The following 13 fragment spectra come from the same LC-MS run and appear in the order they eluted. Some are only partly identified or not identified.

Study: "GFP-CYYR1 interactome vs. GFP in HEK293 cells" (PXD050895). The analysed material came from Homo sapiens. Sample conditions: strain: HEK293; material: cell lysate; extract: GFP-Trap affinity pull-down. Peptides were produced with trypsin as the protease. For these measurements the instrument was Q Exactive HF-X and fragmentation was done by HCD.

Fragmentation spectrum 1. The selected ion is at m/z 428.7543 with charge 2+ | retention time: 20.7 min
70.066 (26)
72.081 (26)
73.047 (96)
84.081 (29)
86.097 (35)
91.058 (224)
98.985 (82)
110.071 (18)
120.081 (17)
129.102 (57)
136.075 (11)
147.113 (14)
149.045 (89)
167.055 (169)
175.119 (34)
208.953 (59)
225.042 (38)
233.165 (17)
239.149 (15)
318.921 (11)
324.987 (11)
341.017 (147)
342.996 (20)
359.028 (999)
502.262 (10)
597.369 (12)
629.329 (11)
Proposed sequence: VRVPTER - 0.90
Calculated mass: 855.4926 Da | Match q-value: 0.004 | Protein: Phosphatidylinositol 3,4,5-trisphosphate 5-phosphatase 2 (INPPL1, O15357) | Residues: 872-878 | Organism: Homo sapiens
Annotated peaks: 70.07 [imm. P], 72.08 [imm. V], 175.12 [y1], 239.15 [b2-NH3], 502.26 [y4]

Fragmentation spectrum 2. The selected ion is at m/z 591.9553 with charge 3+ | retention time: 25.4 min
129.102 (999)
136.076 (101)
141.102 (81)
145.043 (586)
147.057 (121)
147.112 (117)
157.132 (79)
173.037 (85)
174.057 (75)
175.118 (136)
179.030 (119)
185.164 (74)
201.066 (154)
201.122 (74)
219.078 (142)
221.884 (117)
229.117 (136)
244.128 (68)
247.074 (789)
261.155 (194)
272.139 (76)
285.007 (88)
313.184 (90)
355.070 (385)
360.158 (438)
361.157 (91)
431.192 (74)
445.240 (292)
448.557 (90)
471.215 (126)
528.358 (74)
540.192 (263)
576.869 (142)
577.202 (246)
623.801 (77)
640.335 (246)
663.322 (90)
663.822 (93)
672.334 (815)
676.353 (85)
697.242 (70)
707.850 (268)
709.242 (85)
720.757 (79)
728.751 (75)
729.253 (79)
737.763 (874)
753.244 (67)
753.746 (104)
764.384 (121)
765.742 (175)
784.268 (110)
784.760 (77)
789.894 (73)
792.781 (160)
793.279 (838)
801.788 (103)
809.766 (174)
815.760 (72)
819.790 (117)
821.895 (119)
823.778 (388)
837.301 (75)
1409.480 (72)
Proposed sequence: MDLAPSKDM[Oxidation]GPPKENK - 0.90
Calculated mass: 1772.8437 Da | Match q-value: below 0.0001 | Protein: Microtubule-associated protein 4 (MAP4, P27816) | Organism: Homo sapiens
Annotated peaks: 129.10 [y1-H2O], 147.11 [y1], 219.08 [a2], 244.13 [y2-NH3], 247.07 [b2], 261.16 [y2], 313.18 [internal PSK], 360.16 [b3], 431.19 [b4], 623.80 [y11++], 640.34 [y12-CH4SO++], 663.32 [y12-H2O++], 663.82 [y12-NH3++], 672.33 [y12++], 707.85 [y13++], 764.38 [y14++], 821.90 [y15++]

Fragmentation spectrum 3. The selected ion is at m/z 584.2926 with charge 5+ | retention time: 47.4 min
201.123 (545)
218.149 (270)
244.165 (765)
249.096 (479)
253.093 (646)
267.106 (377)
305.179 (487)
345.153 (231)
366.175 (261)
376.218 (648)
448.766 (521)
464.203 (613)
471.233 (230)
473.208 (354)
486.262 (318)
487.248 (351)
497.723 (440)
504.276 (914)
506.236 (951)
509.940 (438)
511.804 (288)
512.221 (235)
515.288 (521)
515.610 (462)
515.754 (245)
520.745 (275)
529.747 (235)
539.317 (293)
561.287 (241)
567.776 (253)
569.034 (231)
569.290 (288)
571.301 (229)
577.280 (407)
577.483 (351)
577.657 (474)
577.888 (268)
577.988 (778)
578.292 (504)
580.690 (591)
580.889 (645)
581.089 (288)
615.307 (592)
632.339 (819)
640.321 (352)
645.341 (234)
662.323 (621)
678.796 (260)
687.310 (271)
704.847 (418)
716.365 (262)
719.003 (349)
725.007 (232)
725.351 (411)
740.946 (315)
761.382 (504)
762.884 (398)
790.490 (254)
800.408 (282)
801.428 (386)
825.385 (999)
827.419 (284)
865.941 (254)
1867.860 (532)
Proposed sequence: EHQAHVENLEADIKRSEGELQQASAK - 0.90
Calculated mass: 2916.4326 Da | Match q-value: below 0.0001 | Protein: Golgin subfamily A member 4 (GOLGA4, Q13439) | Residues: 774-799 | Organism: Homo sapiens
Annotated peaks: 201.12 [y2-NH3], 218.15 [y2], 249.10 [b2-H2O], 267.11 [b2], 305.18 [y3], 366.18 [internal HVE], 376.22 [y4], 464.20 [b8-H2O++], 473.21 [b8++], 486.26 [y5-H2O], 487.25 [y5-NH3], 504.28 [y5], 515.61 [y14+++], 520.75 [b9-H2O++], 529.75 [b9++], 580.69 [precursor-H2O^5], 580.89 [precursor-NH3^5], 581.09 [precursor-NH3^5 iso1], 615.31 [y6-NH3], 632.34 [y6], 678.80 [b12-NH3++], 687.31 [b12++], 716.37 [y13++], 725.01 [b19+++], 865.94 [y16++]

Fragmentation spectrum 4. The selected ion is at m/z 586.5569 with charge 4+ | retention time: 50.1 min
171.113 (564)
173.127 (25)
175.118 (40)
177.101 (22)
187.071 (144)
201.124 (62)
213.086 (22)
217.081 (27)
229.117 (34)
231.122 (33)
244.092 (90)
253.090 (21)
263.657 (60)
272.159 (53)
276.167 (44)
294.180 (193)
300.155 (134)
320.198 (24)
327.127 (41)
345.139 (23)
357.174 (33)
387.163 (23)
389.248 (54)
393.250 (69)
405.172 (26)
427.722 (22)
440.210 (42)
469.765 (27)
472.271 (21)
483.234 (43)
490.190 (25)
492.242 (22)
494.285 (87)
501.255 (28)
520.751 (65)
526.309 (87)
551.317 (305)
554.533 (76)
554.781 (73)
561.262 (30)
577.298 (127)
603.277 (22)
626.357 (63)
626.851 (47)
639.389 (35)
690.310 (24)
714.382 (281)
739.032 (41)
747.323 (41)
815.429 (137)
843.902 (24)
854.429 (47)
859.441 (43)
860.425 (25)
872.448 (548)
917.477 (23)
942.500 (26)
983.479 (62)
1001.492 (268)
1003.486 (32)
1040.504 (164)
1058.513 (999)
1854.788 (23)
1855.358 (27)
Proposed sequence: KHDEASSLSHPDLTSVIHLTR - 0.90
Calculated mass: 2342.1979 Da | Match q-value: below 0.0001 | Protein: Midasin (MDN1, Q9NU22) | Residues: 2906-2926 | Organism: Homo sapiens
Annotated peaks: 175.12 [y1], 263.66 [y4++], 276.17 [y2], 320.20 [y5++], 389.25 [y3], 526.31 [y4], 554.53 [y20++++], 554.78 [y20++++ iso1], 626.36 [y11++], 639.39 [y5], 739.03 [y20+++], 843.90 [b16-H2O++], 917.48 [y17++]

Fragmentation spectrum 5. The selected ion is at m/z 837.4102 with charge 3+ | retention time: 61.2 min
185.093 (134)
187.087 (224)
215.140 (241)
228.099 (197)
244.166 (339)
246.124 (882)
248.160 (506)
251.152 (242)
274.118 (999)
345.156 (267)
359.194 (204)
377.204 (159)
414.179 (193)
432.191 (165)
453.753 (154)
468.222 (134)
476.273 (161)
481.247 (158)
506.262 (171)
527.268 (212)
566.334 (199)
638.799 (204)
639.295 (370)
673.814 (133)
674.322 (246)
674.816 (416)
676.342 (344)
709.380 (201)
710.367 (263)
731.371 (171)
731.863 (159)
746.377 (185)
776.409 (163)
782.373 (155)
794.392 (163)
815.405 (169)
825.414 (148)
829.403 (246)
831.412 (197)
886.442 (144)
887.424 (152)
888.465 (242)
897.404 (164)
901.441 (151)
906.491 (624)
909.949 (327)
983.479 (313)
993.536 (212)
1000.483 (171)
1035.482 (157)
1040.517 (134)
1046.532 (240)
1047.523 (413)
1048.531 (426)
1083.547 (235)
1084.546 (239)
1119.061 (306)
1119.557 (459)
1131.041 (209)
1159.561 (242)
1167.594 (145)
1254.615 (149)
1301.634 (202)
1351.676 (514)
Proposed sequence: SWASLFHDSKPSSSSPVAYVETK - 0.99
Calculated mass: 2509.2125 Da | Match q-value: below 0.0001 | Protein: Ubiquitin carboxyl-terminal hydrolase 10 (USP10, Q14694) | Residues: 341-363 | Organism: Homo sapiens
Annotated peaks: 185.09 [internal PS], 246.12 [a2], 248.16 [y2], 274.12 [b2], 345.16 [b3], 359.19 [y3-H2O], 377.20 [y3], 414.18 [b4-H2O], 432.19 [b4], 453.75 [y8++], 468.22 [internal HDSK], 476.27 [y4], 527.27 [b5-H2O], 674.32 [b6-H2O], 676.34 [y13++], 710.37 [y6], 731.37 [y14-H2O++], 731.86 [y14-NH3++], 746.38 [y21+++], 829.40 [b7], 831.41 [precursor-H2O+++], 888.47 [y8-H2O], 901.44 [y17-NH3++], 906.49 [y8], 909.95 [y17++], 983.48 [y18++], 993.54 [y9], 1083.55 [y20++], 1119.06 [y21++], 1119.56 [y21++ iso1], 1159.56 [b10], 1167.59 [y11], 1254.62 [y12], 1351.68 [y13]

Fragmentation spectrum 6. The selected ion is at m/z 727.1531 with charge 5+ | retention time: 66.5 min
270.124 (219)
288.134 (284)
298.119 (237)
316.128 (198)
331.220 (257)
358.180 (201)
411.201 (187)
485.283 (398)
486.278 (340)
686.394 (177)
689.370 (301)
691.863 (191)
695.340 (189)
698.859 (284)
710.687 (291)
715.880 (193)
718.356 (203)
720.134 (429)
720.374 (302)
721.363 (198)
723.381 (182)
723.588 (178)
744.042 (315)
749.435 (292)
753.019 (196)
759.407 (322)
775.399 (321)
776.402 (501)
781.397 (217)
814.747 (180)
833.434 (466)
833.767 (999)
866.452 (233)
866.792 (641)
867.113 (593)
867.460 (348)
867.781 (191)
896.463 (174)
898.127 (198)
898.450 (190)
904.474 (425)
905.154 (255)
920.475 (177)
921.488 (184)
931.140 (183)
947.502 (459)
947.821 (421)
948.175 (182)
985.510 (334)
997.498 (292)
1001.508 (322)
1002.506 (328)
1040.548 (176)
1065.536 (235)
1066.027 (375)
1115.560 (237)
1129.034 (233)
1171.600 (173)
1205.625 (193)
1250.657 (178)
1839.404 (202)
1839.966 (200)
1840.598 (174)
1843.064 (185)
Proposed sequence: EWIKPIM[Oxidation]FSGGIGSM[Oxidation]EADHISKEAPEPGMEVVK - 0.40; alternatively EWIKPIM[Oxidation]FSGGIGSMEADHISKEAPEPGM[Oxidation]EVVK - 0.15
Annotated peaks, taking the likeliest candidate: 288.13 [a2], 298.12 [b2-H2O], 316.13 [b2], 411.20 [b3-H2O], 691.86 [y13-H2O++], 749.44 [b6-H2O], 753.02 [y21+++], 759.41 [y7], 896.46 [b7-H2O], 985.51 [y9], 1129.03 [y21++], 1205.63 [b10]

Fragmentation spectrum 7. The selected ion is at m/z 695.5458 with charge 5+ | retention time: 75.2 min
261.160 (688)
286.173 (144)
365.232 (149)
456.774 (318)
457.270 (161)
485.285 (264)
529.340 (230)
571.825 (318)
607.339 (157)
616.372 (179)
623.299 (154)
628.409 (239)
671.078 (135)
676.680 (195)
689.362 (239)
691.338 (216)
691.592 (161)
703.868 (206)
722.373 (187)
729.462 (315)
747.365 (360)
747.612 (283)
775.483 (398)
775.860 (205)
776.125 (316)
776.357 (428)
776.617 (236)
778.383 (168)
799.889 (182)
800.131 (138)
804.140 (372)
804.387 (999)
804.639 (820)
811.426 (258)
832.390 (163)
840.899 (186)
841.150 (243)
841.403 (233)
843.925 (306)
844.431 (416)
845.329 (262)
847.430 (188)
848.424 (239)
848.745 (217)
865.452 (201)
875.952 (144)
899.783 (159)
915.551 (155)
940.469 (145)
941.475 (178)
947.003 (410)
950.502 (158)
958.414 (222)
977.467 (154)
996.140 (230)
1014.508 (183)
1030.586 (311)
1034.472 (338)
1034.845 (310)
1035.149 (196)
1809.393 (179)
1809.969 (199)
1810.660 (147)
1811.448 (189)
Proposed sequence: LFLDGEEEKEWAFEESKIDEHHFVAVALR - 0.90
Calculated mass: 3472.6939 Da | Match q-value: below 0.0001 | Protein: L-aminoadipate-semialdehyde dehydrogenase-phosphopantetheinyl transferase (AASDHPPT, Q9NRN7) | Residues: 218-246 | Organism: Homo sapiens
Annotated peaks: 261.16 [b2], 456.77 [y8++], 529.34 [y5], 628.41 [y6], 703.87 [y12++], 775.48 [y7], 804.39 [b7], 811.43 [y14++], 875.95 [y15++], 940.47 [y16++], 1034.47 [b17++]
Likely interfering peptide: GHYTEGAELVDSVLDVVRK [z=3] - 616.37 [y5], 845.33 [b8], 915.55 [y8], 958.41 [b9], 1030.59 [y9]

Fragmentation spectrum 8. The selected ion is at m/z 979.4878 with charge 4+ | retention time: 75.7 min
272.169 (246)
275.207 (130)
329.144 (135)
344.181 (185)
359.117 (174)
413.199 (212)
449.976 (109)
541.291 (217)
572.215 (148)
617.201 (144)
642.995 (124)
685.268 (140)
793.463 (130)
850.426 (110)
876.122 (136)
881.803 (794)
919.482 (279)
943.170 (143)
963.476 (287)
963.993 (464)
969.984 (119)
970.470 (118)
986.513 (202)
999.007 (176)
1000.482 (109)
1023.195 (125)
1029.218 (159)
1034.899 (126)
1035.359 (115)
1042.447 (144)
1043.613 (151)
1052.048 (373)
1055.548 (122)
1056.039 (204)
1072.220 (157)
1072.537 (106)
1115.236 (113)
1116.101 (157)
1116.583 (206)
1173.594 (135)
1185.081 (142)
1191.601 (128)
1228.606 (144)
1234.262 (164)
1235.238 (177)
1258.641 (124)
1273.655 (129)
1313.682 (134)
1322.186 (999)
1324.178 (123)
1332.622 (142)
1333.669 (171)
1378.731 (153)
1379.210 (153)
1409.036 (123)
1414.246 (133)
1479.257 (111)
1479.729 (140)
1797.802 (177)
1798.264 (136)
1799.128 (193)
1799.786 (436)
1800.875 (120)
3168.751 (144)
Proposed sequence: TLENDEEQEALPSLDKPGWYSQGNAVHLYELLKK - 0.90
Calculated mass: 3913.9374 Da | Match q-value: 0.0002 | Protein: 5'-nucleotidase domain-containing protein 1 (NT5DC1, Q5TFE4) | Residues: 266-299 | Organism: Homo sapiens
Annotated peaks: 275.21 [y2], 329.14 [internal QEA], 344.18 [b3], 359.12 [internal END], 413.20 [internal PSLD], 541.29 [internal PSLDK], 685.27 [b6-NH3], 793.46 [y6], 881.80 [y23+++], 919.48 [y24+++], 943.17 [y25+++], 1043.61 [y8], 1052.05 [y18++], 1116.10 [y19++], 1173.59 [y20++], 1234.26 [y32+++], 1273.66 [y22++], 1313.68 [y23-NH3++], 1322.19 [y23++], 1378.73 [y24++], 1414.25 [y25++]

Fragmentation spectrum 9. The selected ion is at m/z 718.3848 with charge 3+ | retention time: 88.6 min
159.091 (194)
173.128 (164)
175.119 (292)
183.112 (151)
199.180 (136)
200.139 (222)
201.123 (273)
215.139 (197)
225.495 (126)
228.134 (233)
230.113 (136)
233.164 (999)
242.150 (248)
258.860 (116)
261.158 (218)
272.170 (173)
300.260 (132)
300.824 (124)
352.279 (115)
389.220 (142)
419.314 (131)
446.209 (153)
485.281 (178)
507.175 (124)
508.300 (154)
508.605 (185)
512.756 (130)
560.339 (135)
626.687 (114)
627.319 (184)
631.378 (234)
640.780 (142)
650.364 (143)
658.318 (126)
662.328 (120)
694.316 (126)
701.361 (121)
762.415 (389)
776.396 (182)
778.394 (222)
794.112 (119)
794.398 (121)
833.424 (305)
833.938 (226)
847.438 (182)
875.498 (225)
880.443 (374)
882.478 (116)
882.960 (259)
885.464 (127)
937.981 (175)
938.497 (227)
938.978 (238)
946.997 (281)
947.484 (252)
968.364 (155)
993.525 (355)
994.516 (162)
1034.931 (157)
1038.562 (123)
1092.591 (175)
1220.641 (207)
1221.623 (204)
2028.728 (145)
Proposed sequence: FIQVCTQLQVLTEAFREK - 0.90
Calculated mass: 2152.1351 Da | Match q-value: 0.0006 | Protein: Peflin (PEF1, Q9UBV8) | Residues: 243-260 | Organism: Homo sapiens
Annotated peaks: 233.16 [a2], 261.16 [b2], 389.22 [b3], 650.36 [y5], 833.42 [y14++], 880.44 [y7], 882.96 [y15++], 937.98 [y16-H2O++], 947.00 [y16++], 993.53 [y8], 994.52 [y17-H2O++], 1092.59 [y9], 1220.64 [y10]

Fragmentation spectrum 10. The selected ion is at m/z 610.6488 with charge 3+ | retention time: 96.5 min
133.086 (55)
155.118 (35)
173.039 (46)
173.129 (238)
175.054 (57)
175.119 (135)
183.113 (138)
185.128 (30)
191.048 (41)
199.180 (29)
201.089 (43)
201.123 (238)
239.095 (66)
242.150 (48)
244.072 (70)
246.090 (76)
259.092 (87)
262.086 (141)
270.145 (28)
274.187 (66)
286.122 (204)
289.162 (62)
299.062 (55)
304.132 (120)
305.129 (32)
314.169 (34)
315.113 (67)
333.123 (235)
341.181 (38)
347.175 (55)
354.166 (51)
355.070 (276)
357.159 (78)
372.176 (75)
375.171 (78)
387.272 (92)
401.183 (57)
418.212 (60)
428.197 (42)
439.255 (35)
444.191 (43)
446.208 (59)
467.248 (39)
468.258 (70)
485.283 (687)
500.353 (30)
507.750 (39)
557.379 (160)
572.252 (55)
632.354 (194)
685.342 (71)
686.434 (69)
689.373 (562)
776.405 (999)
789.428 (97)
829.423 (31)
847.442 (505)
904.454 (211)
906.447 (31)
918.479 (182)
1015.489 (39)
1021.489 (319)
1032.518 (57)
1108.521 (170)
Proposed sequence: EELIAELQDCEGLIVR - 0.99
Calculated mass: 1828.9241 Da | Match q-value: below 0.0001 | Protein: D-3-phosphoglycerate dehydrogenase (PHGDH, O43175) | Residues: 39-54 | Organism: Homo sapiens
Annotated peaks: 175.12 [y1], 259.09 [b2], 274.19 [y2], 354.17 [b3-H2O], 372.18 [b3], 387.27 [y3], 467.25 [b4-H2O], 500.35 [y4], 507.75 [y9-H2O++], 557.38 [y5], 685.34 [b6], 789.43 [y7], 904.45 [y8], 1015.49 [y9-NH3], 1032.52 [y9]

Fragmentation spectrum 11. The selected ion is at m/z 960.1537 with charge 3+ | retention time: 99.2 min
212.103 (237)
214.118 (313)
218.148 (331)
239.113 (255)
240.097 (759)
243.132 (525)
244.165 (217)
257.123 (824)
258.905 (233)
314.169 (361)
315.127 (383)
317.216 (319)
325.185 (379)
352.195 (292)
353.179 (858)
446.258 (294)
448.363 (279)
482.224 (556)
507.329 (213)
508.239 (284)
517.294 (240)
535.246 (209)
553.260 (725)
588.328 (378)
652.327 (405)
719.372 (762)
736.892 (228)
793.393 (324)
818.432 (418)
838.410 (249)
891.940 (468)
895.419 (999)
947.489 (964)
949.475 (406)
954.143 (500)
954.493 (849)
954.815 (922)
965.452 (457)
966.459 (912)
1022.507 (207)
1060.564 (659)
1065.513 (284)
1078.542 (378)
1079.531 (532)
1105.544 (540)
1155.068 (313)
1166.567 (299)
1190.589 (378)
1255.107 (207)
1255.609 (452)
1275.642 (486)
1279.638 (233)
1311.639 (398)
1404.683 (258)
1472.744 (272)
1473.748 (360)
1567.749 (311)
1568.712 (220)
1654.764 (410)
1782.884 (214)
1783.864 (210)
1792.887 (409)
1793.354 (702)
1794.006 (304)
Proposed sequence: QQLEAVNEAIKSYESQIEVMAAEVAK - 0.99
Calculated mass: 2877.4430 Da | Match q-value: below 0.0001 | Protein: Structural maintenance of chromosomes protein 2 (SMC2, O95347) | Residues: 838-863 | Organism: Homo sapiens
Annotated peaks: 214.12 [internal VN], 218.15 [y2], 239.11 [b2-H2O], 240.10 [b2-NH3], 243.13 [internal LE], 257.12 [b2], 314.17 [internal LEA], 315.13 [internal NEA], 317.22 [y3], 352.20 [b3-H2O], 353.18 [b3-NH3], 446.26 [y4], 482.22 [b4-NH3], 508.24 [internal KSYE], 517.29 [y5], 553.26 [b5-NH3], 588.33 [y6], 652.33 [b6-NH3], 719.37 [y7], 793.39 [b14-H2O++], 818.43 [y8], 891.94 [y16++], 895.42 [b8-NH3], 947.49 [y9], 954.14 [precursor-H2O+++], 965.45 [b9-H2O], 966.46 [b9-NH3], 1022.51 [b18-NH3++], 1060.56 [y10], 1078.54 [b10-H2O], 1079.53 [b10-NH3], 1105.54 [y20++], 1155.07 [y21++], 1190.59 [y22++], 1255.11 [y23++], 1255.61 [y23++ iso1], 1275.64 [y12], 1311.64 [y24++], 1404.68 [y13], 1567.75 [y14], 1654.76 [y15], 1782.88 [y16]

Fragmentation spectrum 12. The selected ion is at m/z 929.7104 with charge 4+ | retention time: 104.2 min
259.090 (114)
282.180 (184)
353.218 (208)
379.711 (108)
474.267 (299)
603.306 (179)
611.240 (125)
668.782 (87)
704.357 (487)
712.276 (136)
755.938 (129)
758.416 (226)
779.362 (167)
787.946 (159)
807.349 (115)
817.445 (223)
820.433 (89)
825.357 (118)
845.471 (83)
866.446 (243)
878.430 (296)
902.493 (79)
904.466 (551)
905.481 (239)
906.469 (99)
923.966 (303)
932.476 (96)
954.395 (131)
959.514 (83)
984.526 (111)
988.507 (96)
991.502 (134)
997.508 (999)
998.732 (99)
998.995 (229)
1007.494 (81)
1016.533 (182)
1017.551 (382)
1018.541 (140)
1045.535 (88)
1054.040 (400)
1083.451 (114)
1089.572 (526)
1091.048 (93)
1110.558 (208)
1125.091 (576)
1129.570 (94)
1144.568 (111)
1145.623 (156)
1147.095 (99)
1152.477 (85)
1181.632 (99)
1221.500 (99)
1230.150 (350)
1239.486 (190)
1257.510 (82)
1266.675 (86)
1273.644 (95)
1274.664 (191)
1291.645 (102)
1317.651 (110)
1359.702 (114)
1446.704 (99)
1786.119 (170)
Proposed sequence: SSSFSDTLEESSPIAAIFDTENLEKISITEGIER - 0.99
Calculated mass: 3714.8000 Da | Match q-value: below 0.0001 | Protein: Desmoplakin (DSP, P15924) | Residues: 2606-2639 | Organism: Homo sapiens
Annotated peaks: 259.09 [internal EE], 282.18 [internal PIA], 353.22 [internal PIAA], 474.27 [y4], 603.31 [y5], 611.24 [b6], 704.36 [y6], 712.28 [b7], 807.35 [b8-H2O], 817.45 [y7], 820.43 [y22+++], 825.36 [b8], 866.45 [y15++], 904.47 [y8], 923.97 [y16++], 954.40 [b9], 988.51 [y17-H2O++], 997.51 [y17++], 1017.55 [y9], 1045.54 [y18-NH3++], 1054.04 [y18++], 1083.45 [b10], 1089.57 [y19++], 1125.09 [y20++], 1152.48 [b11-H2O], 1181.63 [y21++], 1230.15 [y22++], 1239.49 [b12-H2O], 1257.51 [b12]

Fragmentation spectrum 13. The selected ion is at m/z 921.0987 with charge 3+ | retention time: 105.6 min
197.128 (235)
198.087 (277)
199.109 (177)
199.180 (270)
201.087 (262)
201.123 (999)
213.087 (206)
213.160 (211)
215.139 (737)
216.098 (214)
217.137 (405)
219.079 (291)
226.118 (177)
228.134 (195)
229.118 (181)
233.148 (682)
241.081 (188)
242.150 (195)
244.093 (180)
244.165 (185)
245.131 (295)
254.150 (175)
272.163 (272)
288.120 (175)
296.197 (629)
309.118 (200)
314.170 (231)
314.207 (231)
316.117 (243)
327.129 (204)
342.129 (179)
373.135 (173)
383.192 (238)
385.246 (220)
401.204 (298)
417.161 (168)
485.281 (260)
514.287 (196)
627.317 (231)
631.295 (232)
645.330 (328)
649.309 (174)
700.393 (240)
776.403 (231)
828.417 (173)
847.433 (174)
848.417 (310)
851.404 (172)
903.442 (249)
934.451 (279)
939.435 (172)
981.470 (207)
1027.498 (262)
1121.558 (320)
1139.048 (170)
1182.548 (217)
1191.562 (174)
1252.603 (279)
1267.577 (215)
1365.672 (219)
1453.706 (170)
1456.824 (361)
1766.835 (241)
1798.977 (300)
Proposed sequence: ISLAEMLEDLHISQDATGEEGASMLT - 0.90
Calculated mass: 2760.2834 Da | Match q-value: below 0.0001 | Protein: 60S ribosomal export protein NMD3 (NMD3, Q96D46) | Residues: 478-503 | Organism: Homo sapiens
Annotated peaks: 198.09 [internal GAS-H2O], 201.12 [b2], 215.14 [y2-H2O], 216.10 [internal GAS], 233.15 [y2], 254.15 [internal SLA-H2O], 272.16 [internal SLA], 288.12 [internal DAT], 296.20 [b3-H2O], 314.17 [internal LAE], 314.21 [b3], 373.14 [internal GEEG], 385.25 [b4], 401.20 [internal SLAE], 417.16 [internal TGEE], 514.29 [b5], 627.32 [b6-H2O], 645.33 [b6], 848.42 [b15++], 934.45 [b17++], 1027.50 [b19++], 1252.60 [b11], 1766.84 [b16]